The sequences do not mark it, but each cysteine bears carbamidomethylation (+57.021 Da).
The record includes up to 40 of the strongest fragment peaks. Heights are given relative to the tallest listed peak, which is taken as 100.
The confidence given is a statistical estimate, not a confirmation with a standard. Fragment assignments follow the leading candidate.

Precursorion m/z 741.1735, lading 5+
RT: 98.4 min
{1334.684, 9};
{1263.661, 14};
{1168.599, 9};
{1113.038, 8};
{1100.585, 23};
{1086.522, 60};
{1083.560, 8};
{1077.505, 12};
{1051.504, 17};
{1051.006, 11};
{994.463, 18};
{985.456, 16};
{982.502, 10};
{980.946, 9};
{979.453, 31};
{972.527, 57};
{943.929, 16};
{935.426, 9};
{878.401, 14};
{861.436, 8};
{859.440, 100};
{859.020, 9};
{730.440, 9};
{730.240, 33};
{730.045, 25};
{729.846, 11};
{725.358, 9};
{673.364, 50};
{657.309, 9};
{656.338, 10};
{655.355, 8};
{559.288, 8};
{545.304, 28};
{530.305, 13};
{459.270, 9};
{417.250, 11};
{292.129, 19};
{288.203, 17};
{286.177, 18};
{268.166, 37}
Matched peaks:
- 268.17: b3-H2O
- 286.18: b3
- 288.20: y2
- 292.13: internal-YQ
- 417.25: y3
- 545.30: y4
- 559.29: internal-PVAYQ
- 655.36: y5-H2O
- 656.34: y5-NH3
- 673.36: y5
- 859.44: y6
- 972.53: y7
- 985.46: b20-H2O 2+
- 994.46: b20 2+
- 1051.01: b21 2+
- 1051.50: b21 2+ isotope
- 1077.51: b22-H2O 2+
- 1083.56: y8-NH3
- 1086.52: b22 2+
- 1100.59: y8
- 1263.66: y9
- 1334.68: y10
Leading candidate: TLAMDAVQQAHSGHPGAPMSLAPVAYQLWQQELR
Chance of being right: 90%
Not ruled out: none
Molecular formula: C163H253N47O48S2
Explained intensity: 70%
Bond coverage: 13 of 33
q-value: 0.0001
Source protein: Transketolase (tkt, Q1CVV7)
Measured neutral mass: 3700.831 Da

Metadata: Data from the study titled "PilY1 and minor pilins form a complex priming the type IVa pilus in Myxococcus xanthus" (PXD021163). The sample was obtained from Myxococcus xanthus DK 1622. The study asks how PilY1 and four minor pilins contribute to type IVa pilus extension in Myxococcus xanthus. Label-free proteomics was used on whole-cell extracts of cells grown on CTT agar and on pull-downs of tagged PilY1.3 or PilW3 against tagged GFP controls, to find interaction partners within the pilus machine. Recorded for this sample: strain: DK1622 derivative. enzyme=trypsin. Recorded on Q Exactive.